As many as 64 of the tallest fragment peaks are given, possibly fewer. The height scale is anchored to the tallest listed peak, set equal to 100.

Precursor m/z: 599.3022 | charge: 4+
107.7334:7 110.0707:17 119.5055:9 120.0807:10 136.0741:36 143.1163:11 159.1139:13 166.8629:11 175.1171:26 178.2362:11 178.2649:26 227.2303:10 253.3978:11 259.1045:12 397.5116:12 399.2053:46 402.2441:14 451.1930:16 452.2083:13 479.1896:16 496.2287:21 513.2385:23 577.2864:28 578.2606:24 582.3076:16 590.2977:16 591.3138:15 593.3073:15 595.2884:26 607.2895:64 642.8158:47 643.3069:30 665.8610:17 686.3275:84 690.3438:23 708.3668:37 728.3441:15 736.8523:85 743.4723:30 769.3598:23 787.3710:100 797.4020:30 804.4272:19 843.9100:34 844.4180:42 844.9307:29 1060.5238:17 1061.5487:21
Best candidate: QFGYVILTTSAGIMDHEEARR (prob. 99%)
Modified residues: none
Chemical formula: C104H164N30O33S
Theoretical neutral mass: 2393.1798 Da
Error: -0.0 ppm
Bond coverage: 10 of 20
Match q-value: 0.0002
Measured neutral mass: 2393.180 Da
Order taken from the database: Q1-Y4, G12-D15, H16-R20
Ions assigned: immonium H 110.0707, immonium F 120.0807, immonium Y 136.0741, y1 175.1171, b2-17 259.1045, y6^2 399.2053, b4-17 479.1896, b4 496.2287, y8-18^2 513.2385, b5-18 577.2864, b5-17 578.2606, b5 595.2884, y10^2 607.2895, y11^2 642.8158, y5-17 643.3069, y12^2 686.3275, b6 708.3668, y13-17^2 728.3441, y13^2 736.8523, y14^2 787.3710, y6 797.4020, b7-17 804.4272, y15^2 843.9100, y15^2 M+1 844.4180

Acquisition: Sample details: organism: Saccharomyces cerevisiae. Protein cleavage by trypsin. The fragmentation method was HCD.